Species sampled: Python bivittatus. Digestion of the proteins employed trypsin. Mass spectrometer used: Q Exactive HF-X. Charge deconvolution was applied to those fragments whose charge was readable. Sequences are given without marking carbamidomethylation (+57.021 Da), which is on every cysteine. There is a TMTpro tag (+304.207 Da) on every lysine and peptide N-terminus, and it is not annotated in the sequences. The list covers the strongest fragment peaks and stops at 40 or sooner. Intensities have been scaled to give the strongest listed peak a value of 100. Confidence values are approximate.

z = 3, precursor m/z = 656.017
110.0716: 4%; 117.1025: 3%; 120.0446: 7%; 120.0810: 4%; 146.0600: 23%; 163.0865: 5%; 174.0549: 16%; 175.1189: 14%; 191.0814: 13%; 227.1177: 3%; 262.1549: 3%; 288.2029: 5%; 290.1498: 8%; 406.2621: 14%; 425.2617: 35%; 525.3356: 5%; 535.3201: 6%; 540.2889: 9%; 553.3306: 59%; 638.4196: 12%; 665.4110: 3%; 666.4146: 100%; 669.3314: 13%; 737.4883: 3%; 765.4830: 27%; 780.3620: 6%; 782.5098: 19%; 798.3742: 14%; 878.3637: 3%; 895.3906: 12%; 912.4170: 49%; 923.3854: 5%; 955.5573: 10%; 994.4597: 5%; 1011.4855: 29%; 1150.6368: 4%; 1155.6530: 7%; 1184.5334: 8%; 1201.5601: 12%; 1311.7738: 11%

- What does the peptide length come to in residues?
  Peptide length = 13 residues.

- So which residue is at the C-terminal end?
  That is arginine (R).

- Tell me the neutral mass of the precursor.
  The m/z less the proton mass (1.00728), all multiplied by 3, is 1965.029 Da.

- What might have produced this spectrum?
  TFLVW[+3.9949]VNEEDHLR (confidence 0.90)

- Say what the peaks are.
  b3	666.41
b2	553.33
y7	912.42
y3	425.26
y8	1011.49
b4	765.48
y1	175.12
b1	406.26
y6	798.37
y5	669.33
y7-NH3	895.39
a3	638.42
y9	1201.56
b5	955.56
y4	540.29
y9-NH3	1184.53
int. VW[+3.9949]	290.15
y6-H2O	780.36
b2-H2O	535.32
y2	288.20
a2	525.34
y8-NH3	994.46
H immonium	110.07
F immonium	120.08
a4	737.49
int. VW[+3.9949]-CO	262.15

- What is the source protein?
  Creatine kinase M-type (CKM, A0A9F2QYM1), residues 224 to 236.

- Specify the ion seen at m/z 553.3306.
  Identity of m/z 553.3306: b2 - the first 2 residues (TF), charge 1+.

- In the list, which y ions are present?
  y1, y2, y3, y4, y5, y6, y7, y8 and y9.

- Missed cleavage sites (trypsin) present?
  Missed sites: 0.